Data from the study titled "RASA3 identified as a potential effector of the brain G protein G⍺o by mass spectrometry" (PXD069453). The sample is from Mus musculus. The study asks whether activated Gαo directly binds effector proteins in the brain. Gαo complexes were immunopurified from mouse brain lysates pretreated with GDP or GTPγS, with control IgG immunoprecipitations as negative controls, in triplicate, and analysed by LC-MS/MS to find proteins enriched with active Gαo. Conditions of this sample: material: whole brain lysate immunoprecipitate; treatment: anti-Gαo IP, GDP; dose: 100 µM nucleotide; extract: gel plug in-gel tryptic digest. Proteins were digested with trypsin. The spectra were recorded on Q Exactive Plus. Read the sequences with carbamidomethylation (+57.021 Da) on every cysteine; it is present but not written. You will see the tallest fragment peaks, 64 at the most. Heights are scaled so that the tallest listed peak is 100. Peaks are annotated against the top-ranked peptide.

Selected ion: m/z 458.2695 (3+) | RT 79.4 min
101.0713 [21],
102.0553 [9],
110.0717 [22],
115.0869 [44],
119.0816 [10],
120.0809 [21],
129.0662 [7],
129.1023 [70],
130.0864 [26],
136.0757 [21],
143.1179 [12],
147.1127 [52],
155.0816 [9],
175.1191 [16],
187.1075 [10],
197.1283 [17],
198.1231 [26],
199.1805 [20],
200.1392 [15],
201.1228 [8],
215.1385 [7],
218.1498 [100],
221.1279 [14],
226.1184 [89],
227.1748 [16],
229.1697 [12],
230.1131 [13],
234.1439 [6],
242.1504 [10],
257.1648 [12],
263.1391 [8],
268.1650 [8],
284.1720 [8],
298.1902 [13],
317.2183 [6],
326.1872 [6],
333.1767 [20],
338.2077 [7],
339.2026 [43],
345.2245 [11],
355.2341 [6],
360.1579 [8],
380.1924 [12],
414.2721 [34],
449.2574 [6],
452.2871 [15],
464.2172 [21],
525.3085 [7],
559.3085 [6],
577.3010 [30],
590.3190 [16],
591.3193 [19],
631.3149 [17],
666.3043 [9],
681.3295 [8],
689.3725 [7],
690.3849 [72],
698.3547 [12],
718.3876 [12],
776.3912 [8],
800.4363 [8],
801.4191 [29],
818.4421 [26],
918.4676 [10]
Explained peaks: 147.1127 -> y1; 317.2183 -> y3; 414.2721 -> y4; 380.1924 -> b3; 718.3876 -> b6; 129.1023 -> y1-H2O; 130.0864 -> y1-NH3; 215.1385 -> a2; 101.0713 -> imm. Q; 102.0553 -> imm. E; 110.0717 -> imm. H
Shortlist:
- LEHPLQLQPGLK (99%)
PTMs: none
Formula: C63H105N17O17
Precursor mass error: -0.6 ppm
Matched intensity: 22%
Bonds covered: 5 of 11
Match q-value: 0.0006
Taxon: Mus musculus